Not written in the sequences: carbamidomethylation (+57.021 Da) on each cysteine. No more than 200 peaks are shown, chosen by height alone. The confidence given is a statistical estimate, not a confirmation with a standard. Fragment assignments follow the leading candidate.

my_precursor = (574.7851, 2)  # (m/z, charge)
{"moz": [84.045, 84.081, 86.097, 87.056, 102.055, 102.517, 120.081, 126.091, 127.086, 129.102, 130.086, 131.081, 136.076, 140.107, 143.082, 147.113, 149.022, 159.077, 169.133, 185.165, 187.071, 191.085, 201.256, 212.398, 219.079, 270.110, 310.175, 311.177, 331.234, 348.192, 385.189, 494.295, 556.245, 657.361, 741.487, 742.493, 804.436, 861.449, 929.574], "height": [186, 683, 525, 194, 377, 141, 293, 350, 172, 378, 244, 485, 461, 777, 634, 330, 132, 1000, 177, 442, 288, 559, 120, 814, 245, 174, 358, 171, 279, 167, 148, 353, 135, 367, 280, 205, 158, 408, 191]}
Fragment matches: [(147.11, "y(1)+"), (310.18, "y(2)+"), (494.30, "y(3)+"), (657.36, "y(4)+"), (804.44, "y(5)+"), (861.45, "y(6)+"), (159.08, "b(2)+"), (129.10, "y(1)-H2O+"), (130.09, "y(1)-NH3+"), (270.11, "b(3)-H2O+"), (131.08, "a(2)+"), (84.05, "imm E-H2O"), (84.08, "imm K-NH3"), (102.06, "imm E"), (120.08, "imm F"), (136.08, "imm Y"), (311.18, "y(2)+ isotope")]
Call: TGEGFYK(prop)YK
Reliability: 90%
Elemental formula: C55H77N11O16; Cleavages seen: 7 of 8; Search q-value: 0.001; Species: Mus musculus; Measured neutral mass: 1147.556 Da

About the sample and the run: Organism of origin: Mus musculus. Experimental condition: strain: 3T3-L1; material: differentiating adipocyte cells; extract: acetyl-lysine peptide immunoaffinity enrichment. Digestion was done with trypsin. MS instrument: Q Exactive HF.